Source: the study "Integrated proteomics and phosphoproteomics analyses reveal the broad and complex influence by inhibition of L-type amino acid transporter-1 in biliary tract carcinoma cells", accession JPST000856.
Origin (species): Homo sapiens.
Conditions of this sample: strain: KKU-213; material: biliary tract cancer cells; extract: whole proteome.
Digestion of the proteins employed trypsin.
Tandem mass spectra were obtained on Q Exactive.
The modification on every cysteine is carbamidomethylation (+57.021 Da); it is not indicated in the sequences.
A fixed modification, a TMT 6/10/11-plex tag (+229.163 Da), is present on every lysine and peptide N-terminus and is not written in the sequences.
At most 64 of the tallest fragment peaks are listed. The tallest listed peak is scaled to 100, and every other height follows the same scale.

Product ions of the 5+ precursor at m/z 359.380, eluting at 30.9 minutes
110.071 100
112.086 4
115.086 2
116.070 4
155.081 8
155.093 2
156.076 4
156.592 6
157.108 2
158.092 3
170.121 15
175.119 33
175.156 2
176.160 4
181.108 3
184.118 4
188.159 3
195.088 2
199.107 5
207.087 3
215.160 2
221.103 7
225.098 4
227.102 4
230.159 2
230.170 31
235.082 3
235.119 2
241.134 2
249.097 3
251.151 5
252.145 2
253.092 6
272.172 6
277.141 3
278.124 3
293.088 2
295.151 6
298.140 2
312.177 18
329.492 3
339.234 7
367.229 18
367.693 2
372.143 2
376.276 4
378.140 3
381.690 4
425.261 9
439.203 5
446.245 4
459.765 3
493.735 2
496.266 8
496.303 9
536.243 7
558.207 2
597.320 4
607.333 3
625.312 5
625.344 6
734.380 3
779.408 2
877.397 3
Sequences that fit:
1. HEEHDHGPEALHR, near certain
Molecular formula: C73[13C]4H114N25[15N]O24
Calculated mass: 1791.8604 Da
Explained intensity: 76%
Bonds covered: 12 of 12
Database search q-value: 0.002
From protein: Zinc transporter ZIP10 (SLC39A10, Q9ULF5)
Species: Homo sapiens
Observed mass: 1791.864 Da
Peptide ends: one end was not made by the enzyme
Order taken from the database: none
Peak identities:
110.071	immonium H
112.086	immonium R-NH3
155.081	internal GP
156.592	y2++
157.108	y1-H2O
158.092	y1-NH3
175.119	y1
184.118	b1++
195.088	internal HG
199.107	internal PE-CO
225.098	internal HD-CO
227.102	internal PE
230.170	intact tag
251.151	internal LH
253.092	internal HD
295.151	y2-NH3
298.140	internal PEA
312.177	y2
339.234	a1
367.229	b1
381.690	b4++
425.261	y3
439.203	b5++
496.266	b2
496.303	y4
536.243	b7++
597.320	a3
607.333	y5-H2O
625.312	b3
625.344	y5
779.408	y7
877.397	b5